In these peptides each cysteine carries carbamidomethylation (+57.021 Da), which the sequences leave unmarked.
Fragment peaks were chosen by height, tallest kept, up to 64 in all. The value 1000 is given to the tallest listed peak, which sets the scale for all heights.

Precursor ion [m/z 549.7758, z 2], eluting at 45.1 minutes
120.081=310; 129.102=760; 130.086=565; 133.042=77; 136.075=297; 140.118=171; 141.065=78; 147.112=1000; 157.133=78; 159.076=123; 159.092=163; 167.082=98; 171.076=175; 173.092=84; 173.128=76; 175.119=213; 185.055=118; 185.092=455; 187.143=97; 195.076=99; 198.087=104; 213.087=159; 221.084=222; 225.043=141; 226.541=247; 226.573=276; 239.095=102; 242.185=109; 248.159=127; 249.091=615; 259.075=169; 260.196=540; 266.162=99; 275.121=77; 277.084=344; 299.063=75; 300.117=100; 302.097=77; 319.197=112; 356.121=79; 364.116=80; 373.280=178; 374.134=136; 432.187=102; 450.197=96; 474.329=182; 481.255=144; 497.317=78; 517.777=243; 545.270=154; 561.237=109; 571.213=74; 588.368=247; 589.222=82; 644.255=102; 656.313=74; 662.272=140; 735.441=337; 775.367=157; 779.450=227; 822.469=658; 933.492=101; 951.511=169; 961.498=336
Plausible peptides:
#1 M(ox)ESFNTLLK 99%
Elemental formula: C48H79N11O16S; Theoretical neutral mass: 1097.5427 Da; Share of listed intensity explained: 54%; Protein's organism: Arabidopsis thaliana; Measured neutral mass: 1097.537 Da; Order taken from the database: none
Ion assignments: y1 at 147.112, y2 at 260.196, y3 at 373.280, y4 at 474.329, y5 at 588.368, y6 at 735.441, y7 at 822.469, y8 at 951.511, b2 at 277.084, b3 at 364.116, y1-18 at 129.102, y1-17 at 130.086, y2-18 at 242.185, b2-64 at 213.087, b2-18 at 259.075, b3-64 at 300.117, b6-64 at 662.272, a2 at 249.091, parent-64^2 at 517.777, int(SFNT) at 450.197, imm F at 120.081

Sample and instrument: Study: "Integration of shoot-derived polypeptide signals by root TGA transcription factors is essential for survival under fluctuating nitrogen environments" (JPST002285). The sample is from Arabidopsis thaliana. The study asks how root TGA1 and TGA4 transcription factors integrate shoot-derived nitrogen deficiency signals (CEPD1, CEPD2, CEPDL2) and sufficiency signals (GrxS1-S8) to regulate high-affinity nitrate uptake in Arabidopsis. The protease here was trypsin. The measurements used Orbitrap Exploris 480 as the mass spectrometer and HCD for fragmentation.